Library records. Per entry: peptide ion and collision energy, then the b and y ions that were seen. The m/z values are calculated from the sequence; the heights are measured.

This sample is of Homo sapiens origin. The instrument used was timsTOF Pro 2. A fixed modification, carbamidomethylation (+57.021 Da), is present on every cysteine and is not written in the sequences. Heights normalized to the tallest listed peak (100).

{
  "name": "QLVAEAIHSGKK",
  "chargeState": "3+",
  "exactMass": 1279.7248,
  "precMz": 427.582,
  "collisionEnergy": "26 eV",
  "moz": [242.150, 370.724, 419.261, 435.246, 470.764, 520.298, 556.320, 740.441, 862.478, 869.484, 940.521, 1039.589],
  "ab": [52, 72, 39, 57, 100, 98, 67, 81, 40, 50, 24, 43],
  "assignment": ["b2", "y7++", "y4", "y8++", "y9++", "y10++", "y5", "y7", "b8", "y8", "y9", "y10"]
}

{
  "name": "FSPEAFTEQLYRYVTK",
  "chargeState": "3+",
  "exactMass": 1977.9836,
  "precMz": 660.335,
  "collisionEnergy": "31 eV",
  "moz": [235.108, 347.229, 461.203, 510.292, 532.240, 535.803, 650.848, 724.383, 735.357, 759.901, 824.422, 829.457, 872.949, 916.465, 916.946, 942.541, 1300.690],
  "ab": [31, 37, 45, 26, 28, 46, 49, 45, 20, 100, 31, 28, 100, 33, 38, 19, 11],
  "assignment": ["b2", "y3", "b4", "y4", "b5", "y8++", "y10++", "y11++", "b12++", "y12++", "y13++", "y6", "y14++", "y15++", "b15++", "y7", "y10"]
}

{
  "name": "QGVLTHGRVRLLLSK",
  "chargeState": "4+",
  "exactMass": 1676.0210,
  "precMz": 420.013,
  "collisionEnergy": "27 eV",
  "moz": [234.145, 347.229, 398.240, 460.313, 521.348, 573.397, 589.878, 636.346, 640.401, 696.944, 746.478, 828.567],
  "ab": [46, 49, 58, 51, 79, 54, 100, 40, 55, 81, 36, 40],
  "assignment": ["y2", "y3", "b4", "y4", "y9++", "y5", "y10++", "b6", "y11++", "y12++", "y13++", "y7"]
}

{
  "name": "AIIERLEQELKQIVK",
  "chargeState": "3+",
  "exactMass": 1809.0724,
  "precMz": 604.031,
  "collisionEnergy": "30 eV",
  "moz": [298.213, 359.265, 364.755, 487.324, 493.306, 541.796, 557.827, 614.369, 615.419, 692.420, 696.440, 726.414, 728.503, 756.941, 782.956, 813.483, 825.483, 832.491, 857.545, 870.025, 953.541, 985.604, 1082.584, 1195.668],
  "ab": [83, 28, 48, 46, 44, 53, 58, 37, 52, 74, 36, 38, 15, 10, 55, 100, 51, 44, 45, 50, 51, 32, 23, 26],
  "assignment": ["b3", "y3", "y6++", "y4", "y8++", "b9++", "y9++", "y10++", "y5", "y11++", "b6", "b12++", "y6", "y12++", "b13++", "y13++", "b7", "b14++", "y7", "y14++", "b8", "y8", "b9", "b10"]
}

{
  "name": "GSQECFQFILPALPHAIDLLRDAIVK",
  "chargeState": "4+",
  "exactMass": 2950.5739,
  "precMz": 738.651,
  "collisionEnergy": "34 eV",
  "moz": [402.162, 464.303, 545.329, 562.193, 613.877, 682.406, 701.430, 709.261, 730.933, 787.475, 822.993, 837.320, 871.520, 928.062, 984.388, 984.604, 1042.625, 1058.138, 1097.472, 1122.167, 1226.747],
  "ab": [38, 47, 28, 27, 35, 42, 18, 26, 47, 42, 28, 28, 100, 47, 31, 31, 9, 41, 38, 47, 25],
  "assignment": ["b4", "y8++", "y5", "b5", "y11++", "y12++", "y6", "b6", "y13++", "y14++", "y15++", "b7", "y16++", "y17++", "b8", "y18++", "y9", "y19++", "b9", "y20++", "y11"]
}

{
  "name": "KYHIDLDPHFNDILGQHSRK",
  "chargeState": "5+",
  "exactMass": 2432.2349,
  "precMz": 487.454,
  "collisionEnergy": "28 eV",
  "moz": [264.156, 329.171, 390.246, 429.224, 443.227, 527.294, 527.305, 584.315, 655.363, 657.336, 657.849, 712.385, 726.379, 748.352, 774.905, 825.469, 832.419, 885.446, 938.553, 1167.623],
  "ab": [85, 77, 67, 49, 100, 74, 67, 42, 73, 39, 67, 85, 43, 51, 76, 19, 47, 32, 27, 30],
  "assignment": ["y4++", "b5++", "y3", "b3", "b7++", "y9++", "y4", "y10++", "y5", "b5", "y11++", "y6", "y12++", "b12++", "y13++", "y7", "y14++", "b7", "y8", "y10"]
}

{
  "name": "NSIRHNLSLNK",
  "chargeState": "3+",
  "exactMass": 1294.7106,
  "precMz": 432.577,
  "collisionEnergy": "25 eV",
  "moz": [261.156, 304.667, 361.688, 461.272, 471.267, 491.283, 547.825, 574.356, 591.341, 608.326, 688.399, 722.369, 835.453, 922.485, 1035.569],
  "ab": [62, 74, 55, 57, 45, 17, 60, 42, 100, 50, 27, 22, 30, 32, 46],
  "assignment": ["y2", "b5++", "b6++", "y4", "b4", "y8++", "y9++", "y5", "y10++", "b5", "y6", "b6", "b7", "b8", "b9"]
}

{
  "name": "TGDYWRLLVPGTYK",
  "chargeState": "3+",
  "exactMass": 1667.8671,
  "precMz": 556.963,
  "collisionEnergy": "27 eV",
  "moz": [274.103, 283.153, 446.719, 468.245, 565.298, 616.861, 623.246, 664.366, 698.393, 755.906, 777.451, 779.347, 784.417, 892.431, 1005.515, 1104.584],
  "ab": [51, 58, 39, 18, 79, 57, 42, 33, 100, 43, 18, 30, 45, 14, 22, 19],
  "assignment": ["b3", "y5++", "b7++", "y4", "y5", "y10++", "b5", "y6", "y11++", "y12++", "y7", "b6", "y13++", "b7", "b8", "b9"]
}

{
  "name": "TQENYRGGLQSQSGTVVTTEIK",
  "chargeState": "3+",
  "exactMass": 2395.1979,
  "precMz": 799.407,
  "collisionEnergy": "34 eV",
  "moz": [230.114, 359.156, 473.199, 490.287, 510.249, 574.278, 581.819, 591.335, 617.794, 625.335, 636.262, 681.823, 690.403, 725.339, 753.850, 789.472, 804.374, 853.908, 880.979, 890.519, 903.442, 906.406, 947.541, 1019.490, 1019.532, 1034.573, 1069.011, 1084.053, 1147.549, 1162.631, 1234.581, 1249.663, 1377.722],
  "ab": [62, 45, 61, 34, 69, 100, 72, 33, 56, 88, 35, 90, 49, 77, 52, 21, 47, 55, 49, 58, 62, 45, 29, 70, 54, 62, 58, 50, 36, 39, 15, 33, 19],
  "assignment": ["b2", "b3", "b4", "y4", "b9++", "b10++", "y11++", "y5", "b11++", "y12++", "b5", "b12++", "y6", "b13++", "b14++", "y7", "b15++", "b16++", "y17++", "y8", "b17++", "b8", "y9", "b9", "y19++", "y10", "b20++", "y20++", "b10", "y11", "b11", "y12", "y13"]
}

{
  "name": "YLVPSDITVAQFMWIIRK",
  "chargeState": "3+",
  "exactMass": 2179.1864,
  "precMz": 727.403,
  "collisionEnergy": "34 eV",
  "moz": [277.155, 376.223, 416.298, 529.382, 596.837, 646.371, 675.335, 696.895, 715.461, 810.950, 846.502, 854.466, 902.993, 952.527, 993.570, 1009.069, 1059.572, 1121.629, 1187.631, 1192.666, 1291.734, 1392.782, 1505.866],
  "ab": [64, 19, 17, 37, 23, 33, 13, 26, 26, 31, 31, 48, 100, 53, 35, 36, 11, 15, 19, 44, 10, 6, 15],
  "assignment": ["b2", "b3", "y3", "y4", "y9++", "y10++", "b6", "y11++", "y5", "y13++", "y6", "y14++", "y15++", "y16++", "y7", "y17++", "b10", "y8", "b11", "y9", "y10", "y11", "y12"]
}

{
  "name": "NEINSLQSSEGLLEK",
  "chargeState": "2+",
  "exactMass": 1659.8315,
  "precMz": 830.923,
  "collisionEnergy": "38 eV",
  "moz": [244.093, 357.177, 389.239, 471.220, 558.252, 671.336, 688.388, 775.420, 862.452, 886.427, 990.510, 1103.594, 1190.626, 1304.669],
  "ab": [77, 100, 39, 59, 70, 63, 77, 43, 44, 43, 18, 46, 87, 15],
  "assignment": ["b2", "b3", "y3", "b4", "b5", "b6", "y6", "y7", "y8", "b8", "y9", "y10", "y11", "y12"]
}

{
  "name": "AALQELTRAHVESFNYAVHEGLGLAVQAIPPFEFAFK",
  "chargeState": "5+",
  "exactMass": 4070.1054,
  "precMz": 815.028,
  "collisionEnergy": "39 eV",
  "moz": [147.113, 365.218, 384.224, 394.703, 443.229, 491.755, 512.287, 546.301, 595.836, 641.329, 660.357, 777.407, 788.398, 834.429, 885.451, 915.960, 951.479, 954.537, 982.503, 1001.013, 1095.587, 1166.625, 1219.117, 1294.683, 1304.169, 1339.688, 1389.222],
  "ab": [4, 22, 21, 64, 42, 67, 56, 44, 78, 40, 61, 39, 21, 41, 39, 67, 44, 26, 100, 39, 10, 11, 66, 28, 44, 16, 40],
  "assignment": ["y1", "y3", "b4", "y6++", "y7++", "y8++", "y4", "b10++", "b11++", "y5", "b12++", "b14++", "y6", "b15++", "y7", "b16++", "b17++", "b9", "y8", "b18++", "y9", "y10", "b22++", "y11", "b24++", "b25++", "b26++"]
}